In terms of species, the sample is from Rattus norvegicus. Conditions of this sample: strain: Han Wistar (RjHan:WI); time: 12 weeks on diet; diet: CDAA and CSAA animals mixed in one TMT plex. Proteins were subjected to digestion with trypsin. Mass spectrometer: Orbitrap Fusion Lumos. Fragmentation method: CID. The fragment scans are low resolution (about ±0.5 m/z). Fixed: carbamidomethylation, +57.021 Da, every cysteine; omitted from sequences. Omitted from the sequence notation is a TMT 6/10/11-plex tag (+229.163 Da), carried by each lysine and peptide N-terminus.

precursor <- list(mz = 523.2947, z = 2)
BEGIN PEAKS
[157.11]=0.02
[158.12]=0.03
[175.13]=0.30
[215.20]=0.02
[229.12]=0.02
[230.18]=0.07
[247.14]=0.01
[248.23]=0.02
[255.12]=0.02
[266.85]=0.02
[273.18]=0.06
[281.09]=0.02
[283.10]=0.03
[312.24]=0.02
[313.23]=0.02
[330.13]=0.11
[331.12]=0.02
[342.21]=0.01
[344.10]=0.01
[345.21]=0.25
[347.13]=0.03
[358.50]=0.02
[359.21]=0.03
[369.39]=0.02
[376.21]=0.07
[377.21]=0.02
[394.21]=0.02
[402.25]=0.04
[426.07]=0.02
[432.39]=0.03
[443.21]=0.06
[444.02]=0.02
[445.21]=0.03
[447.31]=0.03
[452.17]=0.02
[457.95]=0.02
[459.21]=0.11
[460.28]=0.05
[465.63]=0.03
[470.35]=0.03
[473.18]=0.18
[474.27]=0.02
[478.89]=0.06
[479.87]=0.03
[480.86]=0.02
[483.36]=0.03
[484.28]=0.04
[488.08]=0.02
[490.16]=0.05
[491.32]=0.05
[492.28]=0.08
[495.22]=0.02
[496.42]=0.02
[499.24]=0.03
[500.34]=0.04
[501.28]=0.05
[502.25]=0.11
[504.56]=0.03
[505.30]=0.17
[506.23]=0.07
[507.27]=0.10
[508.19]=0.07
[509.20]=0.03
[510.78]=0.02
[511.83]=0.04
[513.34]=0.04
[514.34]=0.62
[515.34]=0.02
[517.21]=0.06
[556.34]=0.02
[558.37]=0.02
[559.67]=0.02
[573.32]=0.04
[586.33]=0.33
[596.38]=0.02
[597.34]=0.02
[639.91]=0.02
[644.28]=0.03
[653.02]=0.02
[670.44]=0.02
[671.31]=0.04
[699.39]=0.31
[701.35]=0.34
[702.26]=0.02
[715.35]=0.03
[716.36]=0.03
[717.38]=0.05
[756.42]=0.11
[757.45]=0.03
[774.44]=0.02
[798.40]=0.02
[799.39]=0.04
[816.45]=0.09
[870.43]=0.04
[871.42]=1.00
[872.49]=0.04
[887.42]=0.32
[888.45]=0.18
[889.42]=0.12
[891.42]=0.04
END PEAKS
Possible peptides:
1) DGALLGDR (confidence 0.99)
Mods: only the fixed ones; Elemental formula: C41[13C]4H77N12[15N]O15; Monoisotopic mass: 1044.5767 Da; Matched intensity: 54%; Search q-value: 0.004; Taxon: Rattus norvegicus; Neutral mass: 1044.575 Da
Ions assigned:
y(1) 175.13
y(3)-NH3 330.13
b(1) 345.21
y(3) 347.13
b(2) 402.25
y(4)-NH3 443.21
y(4)-NH3 iso1 444.02
a(3) 445.21
b(3) 473.18
b(3) iso1 474.27
parent-H2O++ 514.34
a(4) 558.37
y(5) 573.32
b(4) 586.33
y(6) 644.28
b(5) 699.39
y(7) 701.35
y(7) iso1 702.26
b(6) 756.42
b(6) iso1 757.45
b(7) 871.42
b(7) iso1 872.49